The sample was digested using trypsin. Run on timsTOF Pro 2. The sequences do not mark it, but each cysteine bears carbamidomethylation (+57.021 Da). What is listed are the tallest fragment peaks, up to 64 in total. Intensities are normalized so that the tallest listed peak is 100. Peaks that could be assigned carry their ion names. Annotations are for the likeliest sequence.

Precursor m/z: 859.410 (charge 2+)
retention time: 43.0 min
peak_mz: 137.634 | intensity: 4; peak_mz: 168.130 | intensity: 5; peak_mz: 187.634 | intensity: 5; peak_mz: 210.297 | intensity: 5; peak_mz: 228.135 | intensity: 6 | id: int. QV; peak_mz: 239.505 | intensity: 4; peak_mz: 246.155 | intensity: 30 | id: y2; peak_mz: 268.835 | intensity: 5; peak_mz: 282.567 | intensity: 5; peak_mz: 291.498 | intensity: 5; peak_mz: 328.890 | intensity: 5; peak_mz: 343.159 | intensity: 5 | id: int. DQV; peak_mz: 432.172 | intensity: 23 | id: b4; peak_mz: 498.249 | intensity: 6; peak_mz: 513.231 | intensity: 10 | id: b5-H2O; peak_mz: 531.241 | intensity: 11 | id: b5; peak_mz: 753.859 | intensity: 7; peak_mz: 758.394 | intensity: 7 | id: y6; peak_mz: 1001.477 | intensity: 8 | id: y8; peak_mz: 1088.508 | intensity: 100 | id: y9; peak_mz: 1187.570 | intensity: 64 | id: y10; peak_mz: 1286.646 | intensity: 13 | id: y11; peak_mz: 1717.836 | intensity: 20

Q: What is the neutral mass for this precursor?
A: Applying (m/z − 1.00728) × 2 yields 1716.805 Da.

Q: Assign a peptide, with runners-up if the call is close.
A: TSDQVVSQDFLHDAR - 99%

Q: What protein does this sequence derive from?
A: Glyceraldehyde-3-phosphate dehydrogenase (GSPATT00013616001, A0D552), residues 306 to 320.

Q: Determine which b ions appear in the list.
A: b4 and b5.

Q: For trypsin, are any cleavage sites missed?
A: Missed cleavages: none.